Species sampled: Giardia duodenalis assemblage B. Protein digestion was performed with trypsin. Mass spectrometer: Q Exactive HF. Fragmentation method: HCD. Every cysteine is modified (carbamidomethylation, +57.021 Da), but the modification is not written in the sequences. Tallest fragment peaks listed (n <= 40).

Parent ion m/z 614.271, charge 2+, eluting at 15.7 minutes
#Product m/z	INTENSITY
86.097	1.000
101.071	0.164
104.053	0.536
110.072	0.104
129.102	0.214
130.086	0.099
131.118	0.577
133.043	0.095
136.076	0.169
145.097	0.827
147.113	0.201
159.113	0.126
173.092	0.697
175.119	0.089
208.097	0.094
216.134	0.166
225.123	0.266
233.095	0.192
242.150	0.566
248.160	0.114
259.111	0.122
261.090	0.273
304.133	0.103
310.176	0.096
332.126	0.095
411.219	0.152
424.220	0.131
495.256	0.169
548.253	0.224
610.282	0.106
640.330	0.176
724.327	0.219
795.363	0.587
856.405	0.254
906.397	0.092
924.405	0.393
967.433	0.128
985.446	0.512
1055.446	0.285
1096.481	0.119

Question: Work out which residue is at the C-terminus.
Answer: K, that is, lysine.

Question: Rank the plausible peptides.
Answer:
- TAMEANDANYK | 99%

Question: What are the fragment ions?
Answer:
Imm-M	104.053
y1-H2O	129.102
y1-NH3	130.086
Imm-Y	136.076
a2	145.097
y1	147.113
b2	173.092
int(ME-CO)	233.095
int(ME)	261.090
b3	304.133
y2	310.176
int(AME)	332.126
y3	424.220
y4	495.256
y5	610.282
y6	724.327
y7	795.363
y8-H2O	906.397
y8	924.405
y9	1055.446

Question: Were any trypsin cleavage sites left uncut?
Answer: No missed cleavages.